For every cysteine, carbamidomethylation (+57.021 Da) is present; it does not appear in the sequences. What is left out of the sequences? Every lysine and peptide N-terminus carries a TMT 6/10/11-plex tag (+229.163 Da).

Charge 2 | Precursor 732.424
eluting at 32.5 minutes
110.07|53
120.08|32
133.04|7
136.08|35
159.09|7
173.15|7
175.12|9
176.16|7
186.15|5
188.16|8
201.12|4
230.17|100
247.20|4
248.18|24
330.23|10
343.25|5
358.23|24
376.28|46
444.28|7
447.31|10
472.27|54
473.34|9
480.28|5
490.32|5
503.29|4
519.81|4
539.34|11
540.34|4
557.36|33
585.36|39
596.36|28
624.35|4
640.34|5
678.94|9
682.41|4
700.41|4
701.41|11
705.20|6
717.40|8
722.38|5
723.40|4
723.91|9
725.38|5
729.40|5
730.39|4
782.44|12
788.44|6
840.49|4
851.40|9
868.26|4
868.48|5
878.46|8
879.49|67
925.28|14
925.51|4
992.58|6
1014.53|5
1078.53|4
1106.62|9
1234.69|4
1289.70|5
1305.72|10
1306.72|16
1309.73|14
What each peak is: 376.28 = y1 +K; 539.34 = y2 +Y; 596.36 = y3 +G; 782.44 = y4 +W; 879.49 = y5 +P; 992.58 = y6 +L; 1106.62 = y7 +N; 358.23 = b1 +Q; 472.27 = b2 +N; 585.36 = b3 +L; 682.41 = b4 +P; 868.48 = b5 +W; 925.51 = b6 +G; 330.23 = a1; 444.28 = a2; 557.36 = a3; 840.49 = a5; 723.91 = precursor-NH3^2+; 136.08 = imm Y; 159.09 = imm W; 230.17 = cleaved tag
Call: QNLPWGYK
Estimated confidence: 99%
Lower-ranked matches: nothing close
PTMs: only the fixed ones
Theoretical neutral mass: 1462.8338 Da
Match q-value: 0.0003
Source protein: Alpha-2-HS-glycoprotein (AHSG, P02765)
Residues: 50-57
Order not shown by the fragments: none

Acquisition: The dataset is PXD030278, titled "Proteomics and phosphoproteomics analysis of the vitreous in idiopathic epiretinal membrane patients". The biological material was derived from Homo sapiens. Digestion protease: trypsin. The fragmentation method was HCD, and the measurements were made on Orbitrap Exploris 480.